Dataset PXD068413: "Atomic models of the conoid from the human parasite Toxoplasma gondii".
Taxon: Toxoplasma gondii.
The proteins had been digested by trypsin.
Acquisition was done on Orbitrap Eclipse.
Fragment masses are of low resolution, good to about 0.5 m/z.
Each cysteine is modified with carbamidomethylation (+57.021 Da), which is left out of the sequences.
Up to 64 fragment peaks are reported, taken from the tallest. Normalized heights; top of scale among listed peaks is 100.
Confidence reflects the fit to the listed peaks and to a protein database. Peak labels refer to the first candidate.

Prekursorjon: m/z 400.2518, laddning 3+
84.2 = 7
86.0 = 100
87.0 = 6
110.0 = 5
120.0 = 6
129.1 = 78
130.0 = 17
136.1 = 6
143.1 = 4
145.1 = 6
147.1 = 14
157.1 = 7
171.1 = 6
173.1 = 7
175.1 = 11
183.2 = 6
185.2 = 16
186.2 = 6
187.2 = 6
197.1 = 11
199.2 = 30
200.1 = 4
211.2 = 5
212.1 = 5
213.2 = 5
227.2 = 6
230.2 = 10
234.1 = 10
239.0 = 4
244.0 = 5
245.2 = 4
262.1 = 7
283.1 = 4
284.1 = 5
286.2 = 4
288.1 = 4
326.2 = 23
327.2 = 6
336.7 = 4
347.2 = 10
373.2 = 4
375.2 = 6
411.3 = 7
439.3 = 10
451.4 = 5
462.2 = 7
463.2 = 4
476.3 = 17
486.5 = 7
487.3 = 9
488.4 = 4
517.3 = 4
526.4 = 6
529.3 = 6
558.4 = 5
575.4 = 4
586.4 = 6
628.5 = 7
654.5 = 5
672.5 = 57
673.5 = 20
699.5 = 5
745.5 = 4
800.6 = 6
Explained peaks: {"y1 +K": 147.1, "y2 +S": 234.1, "y3 +L": 347.2, "y4 +D": 462.2, "y5 +L": 575.4, "y5++": 288.1, "y6 +P": 672.5, "y6++": 336.7, "y7 +K": 800.6, "y8++ +T": 451.4, "b2 +LL": 227.2, "y1-H2O": 129.1, "a2": 199.2, "immonium L/I": 86.0, "y6 iso1": 673.5}
Peptide: LLATKPLDLSK
Est. probability: 0.99
Lower-ranked matches: none close
Explained intensity: 51% | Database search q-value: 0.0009 | Species: Toxoplasma gondii